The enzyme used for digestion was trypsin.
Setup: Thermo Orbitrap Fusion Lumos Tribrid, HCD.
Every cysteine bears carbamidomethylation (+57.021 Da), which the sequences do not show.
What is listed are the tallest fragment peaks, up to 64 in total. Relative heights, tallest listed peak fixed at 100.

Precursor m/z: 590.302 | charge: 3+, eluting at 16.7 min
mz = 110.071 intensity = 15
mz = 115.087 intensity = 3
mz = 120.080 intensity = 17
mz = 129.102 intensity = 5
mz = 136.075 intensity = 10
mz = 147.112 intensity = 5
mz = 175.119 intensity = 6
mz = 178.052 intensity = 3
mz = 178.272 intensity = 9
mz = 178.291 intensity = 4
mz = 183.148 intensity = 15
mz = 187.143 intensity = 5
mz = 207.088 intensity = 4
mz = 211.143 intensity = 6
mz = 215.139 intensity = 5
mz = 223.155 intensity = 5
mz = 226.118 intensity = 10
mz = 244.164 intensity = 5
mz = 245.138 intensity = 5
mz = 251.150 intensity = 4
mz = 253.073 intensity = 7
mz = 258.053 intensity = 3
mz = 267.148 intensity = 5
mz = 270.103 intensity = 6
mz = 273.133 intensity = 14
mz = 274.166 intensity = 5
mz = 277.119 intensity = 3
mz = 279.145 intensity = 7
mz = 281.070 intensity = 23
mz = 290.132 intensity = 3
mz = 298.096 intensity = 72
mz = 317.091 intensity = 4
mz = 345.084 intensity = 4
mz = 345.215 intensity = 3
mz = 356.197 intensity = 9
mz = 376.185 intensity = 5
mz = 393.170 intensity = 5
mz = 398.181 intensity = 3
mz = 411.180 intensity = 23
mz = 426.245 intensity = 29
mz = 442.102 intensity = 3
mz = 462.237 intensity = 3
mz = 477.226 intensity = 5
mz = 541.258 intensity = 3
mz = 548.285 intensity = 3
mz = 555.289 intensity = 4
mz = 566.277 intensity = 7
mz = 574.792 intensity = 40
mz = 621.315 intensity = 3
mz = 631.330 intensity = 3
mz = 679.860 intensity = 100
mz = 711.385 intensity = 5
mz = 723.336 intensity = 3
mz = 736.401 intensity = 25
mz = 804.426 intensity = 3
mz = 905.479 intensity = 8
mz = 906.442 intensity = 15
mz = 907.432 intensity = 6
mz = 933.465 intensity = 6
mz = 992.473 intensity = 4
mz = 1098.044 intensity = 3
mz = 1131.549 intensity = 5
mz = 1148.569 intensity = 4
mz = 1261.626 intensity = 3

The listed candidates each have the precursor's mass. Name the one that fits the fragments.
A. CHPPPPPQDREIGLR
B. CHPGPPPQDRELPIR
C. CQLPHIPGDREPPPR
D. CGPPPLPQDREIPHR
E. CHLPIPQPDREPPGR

E, that is, CHLPIPQPDREPPGR.

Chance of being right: 99%
Ions assigned: [(110.071, "immonium H"), (175.119, "y1"), (183.148, "LP-28 internal"), (211.143, "LP internal"), (223.155, "HL-28 internal"), (226.118, "PQ internal"), (251.150, "HL internal"), (270.103, "a2"), (298.096, "b2"), (356.197, "y6(2+)"), (393.170, "b3-18"), (411.180, "b3"), (426.245, "y4"), (462.237, "y8(2+)"), (555.289, "y5"), (566.277, "y10-17(2+)"), (574.792, "y10(2+)"), (621.315, "b5"), (631.330, "y11(2+)"), (679.860, "y12(2+)"), (711.385, "y6"), (723.336, "PQPDRE internal"), (736.401, "y13(2+)"), (906.442, "y8-17"), (1131.549, "y10-17"), (1148.569, "y10")]